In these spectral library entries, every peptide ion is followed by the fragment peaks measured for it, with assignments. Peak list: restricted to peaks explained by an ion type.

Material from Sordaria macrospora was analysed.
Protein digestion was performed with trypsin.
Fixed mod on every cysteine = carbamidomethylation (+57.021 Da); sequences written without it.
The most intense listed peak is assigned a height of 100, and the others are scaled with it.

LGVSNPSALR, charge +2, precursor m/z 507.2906
(900.487 25) y(9)
(843.467 8) y(8)
(744.399 81) y(7)
(726.383 4) b(8)
(657.366 28) y(6)
(640.339 2) y(6)-17
(543.324 100) y(5)
(526.297 3) y(5)-17
(525.312 2) y(5)-18
(498.286 1) precursor-18^2+
(471.257 1) b(5)
(454.225 2) b(5)-17
(446.271 7) y(4)
(359.239 2) y(3)
(357.211 3) b(4)
(339.200 4) b(4)-18
(301.150 2) internal-VSN
(288.203 3) y(2)
(272.167 4) y(5)^2+
(270.181 10) b(3)
(256.128 1) internal-PSA
(244.129 5) internal-GVS
(202.082 4) internal-SN
(187.107 5) internal-VS
(175.119 10) y(1)
(171.112 18) b(2)
(159.113 2) internal-VS-28
(157.097 4) internal-GV
(143.117 4) a(2)
(129.102 9) internal-GV-28
(87.055 3) Imm-N
(86.097 47) Imm-L/I
Match probability: 0.99

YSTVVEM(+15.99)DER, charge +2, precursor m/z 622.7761
(1081.482 15) y(9)
(994.453 23) y(8)
(930.457 24) y(8)-64
(893.408 30) y(7)
(829.407 28) y(7)-64
(794.334 100) y(6)
(730.337 60) y(6)-64
(695.266 55) y(5)
(631.268 29) y(5)-64
(566.225 16) y(4)
(502.225 5) y(4)-64
(488.725 2) y(8)-18^2+
(451.222 3) b(4)
(433.207 14) b(4)-18
(423.225 5) a(4)
(419.189 5) y(3)
(397.671 5) y(6)^2+
(352.150 4) b(3)
(334.139 49) b(3)-18
(304.161 40) y(2)
(251.102 15) b(2)
(233.091 16) b(2)-18
(229.118 4) internal-VE
(223.107 28) a(2)
(201.123 14) internal-TV
(189.087 3) internal-ST
(183.113 14) internal-TV-18
(175.119 13) y(1)
(173.129 26) internal-TV-28
(171.077 4) internal-ST-18
(136.076 72) Imm-Y
(102.055 3) Imm-E
Match probability: 0.99

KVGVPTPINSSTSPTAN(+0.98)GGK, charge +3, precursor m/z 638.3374
(1268.670 2) b(13)
(1234.597 3) y(13)
(1121.516 32) y(12)
(1104.474 8) y(12)-17
(1103.499 7) y(12)-18
(1080.606 3) b(11)
(1062.598 3) b(11)-18
(1007.460 27) y(11)
(993.570 3) b(10)
(920.430 28) y(10)
(906.542 11) b(9)
(833.399 49) y(9)
(815.394 5) y(9)-18
(792.497 38) b(8)
(764.506 5) a(8)
(732.350 53) y(8)
(714.344 5) y(8)-18
(666.329 3) y(14)^2+
(645.320 100) y(7)
(627.308 9) y(7)-18
(610.318 6) internal-PTPINS
(582.361 59) b(6)
(565.338 2) b(6)-17
(564.351 32) b(6)-18
(554.368 4) a(6)
(548.266 14) y(6)
(523.289 8) internal-PTPIN
(447.219 14) y(5)
(412.221 5) internal-PINS
(409.242 6) internal-PTPI
(385.170 10) internal-PTAN(+0.98)
(384.261 28) b(4)
(376.183 11) y(4)
(356.267 9) a(4)
(340.211 5) b(7)^2+
(331.204 7) b(7)-18^2+
(325.187 16) internal-PIN
(323.163 16) y(7)^2+
(282.680 4) b(6)-18^2+
(261.156 18) y(3)
(211.143 9) b(2)-17
(204.134 5) y(2)
(202.082 6) internal-NS
(199.108 10) internal-PT
(181.097 4) internal-PT-18
(174.088 3) internal-NS-28
(171.113 8) internal-PT-28
(147.113 5) y(1)
Match probability: 0.99

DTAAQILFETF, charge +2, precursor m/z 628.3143
(713.380 13) b(7)
(695.376 4) b(7)-18
(638.315 9) y(5)-18
(600.298 32) b(6)
(583.272 4) b(6)-17
(582.288 11) b(6)-18
(572.300 2) a(6)
(525.238 10) y(4)-18
(491.251 3) internal-LFET
(487.213 19) b(5)
(469.200 3) b(5)-18
(396.175 3) y(3)
(390.201 9) internal-LFE
(384.224 8) internal-AAQI
(378.165 28) y(3)-18
(374.245 2) internal-ILF
(372.187 3) internal-TAAQ
(359.156 32) b(4)
(355.235 3) internal-QIL
(341.145 4) b(4)-18
(313.187 4) internal-AQI
(288.119 26) b(3)
(277.117 20) internal-FE
(271.140 15) internal-AAQ
(270.109 41) b(3)-18
(267.134 74) y(2)
(261.160 17) internal-LF
(249.123 20) y(2)-18
(242.150 5) internal-QI
(233.165 13) internal-LF-28
(231.097 5) internal-ET
(227.175 9) internal-IL
(217.082 12) b(2)
(214.154 2) internal-QI-28
(213.087 7) internal-ET-18
(203.102 2) internal-ET-28
(200.103 13) internal-AQ
(199.071 28) b(2)-18
(189.087 17) a(2)
(173.092 4) internal-TA
(166.086 100) y(1)
(143.082 4) internal-AA
(120.081 80) Imm-F
(102.055 6) Imm-E
(101.070 7) Imm-Q
Match probability: 0.99

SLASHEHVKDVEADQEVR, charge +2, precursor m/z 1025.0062
(1874.863 14) b(17)
(1553.759 14) y(13)
(1536.751 6) y(13)-17
(1519.715 36) b(14) isotope
(1518.712 33) b(14)
(1424.709 72) y(12)
(1287.649 29) y(11)
(1203.627 5) b(11)
(1188.583 98) y(10)
(1104.538 14) b(10)
(1087.520 8) b(10)-17
(1060.489 40) y(9)
(1016.498 75) precursor-17^2+
(989.521 7) b(9)
(945.460 75) y(8)
(861.426 68) b(8)
(846.409 63) y(7)
(762.352 54) b(7)
(744.340 7) b(7)-18
(734.360 20) a(7)
(717.355 32) y(6)
(646.314 11) y(5)
(625.294 62) b(6)
(607.283 5) b(6)-18
(597.299 6) a(6)
(531.289 100) y(4)
(496.253 19) b(5)
(478.245 10) b(5)-18
(468.255 14) a(5)
(403.233 4) y(3)
(354.143 3) internal-SHE
(274.187 37) y(2)
(267.110 7) internal-HE
(237.135 3) internal-HV
(201.124 6) b(2)
(175.119 29) y(1)
Match probability: 0.99